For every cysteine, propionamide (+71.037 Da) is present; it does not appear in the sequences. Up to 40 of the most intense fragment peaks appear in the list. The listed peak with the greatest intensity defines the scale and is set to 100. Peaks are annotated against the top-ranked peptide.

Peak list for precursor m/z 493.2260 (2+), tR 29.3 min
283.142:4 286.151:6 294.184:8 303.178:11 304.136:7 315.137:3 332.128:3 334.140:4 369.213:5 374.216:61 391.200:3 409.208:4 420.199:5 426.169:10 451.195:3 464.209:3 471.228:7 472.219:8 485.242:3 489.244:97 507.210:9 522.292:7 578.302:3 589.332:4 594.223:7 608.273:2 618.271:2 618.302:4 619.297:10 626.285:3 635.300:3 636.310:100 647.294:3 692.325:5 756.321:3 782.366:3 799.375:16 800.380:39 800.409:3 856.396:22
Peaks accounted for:
303.18: y3 +AGR
374.22: y4 +A
489.24: y5 +D
636.31: y6 +F
799.38: y7 +Y
856.40: y8 +G
286.15: y3-17
471.23: y5-18
472.22: y5-17
618.30: y6-18
332.13: b3-18
594.22: b5-18
334.14: internal FDA
426.17: internal YFD
Potential peptides:
  EGYFDAAGR | confident
Mass error: +7.4 ppm | Explained intensity: 71% | Bond coverage: 6 of 8 | Protein: Glutathione S-transferase LANCL1 (LANCL1, O43813) | Protein positions: 19-27 | Species: Homo sapiens | Observed mass: 984.437 Da

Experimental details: The sample was sourced from Homo sapiens. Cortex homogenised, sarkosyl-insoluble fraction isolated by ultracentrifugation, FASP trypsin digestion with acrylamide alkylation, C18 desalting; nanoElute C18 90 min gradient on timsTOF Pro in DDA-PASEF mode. Proteolysis: trypsin. Mass spectrometer: timsTOF Pro.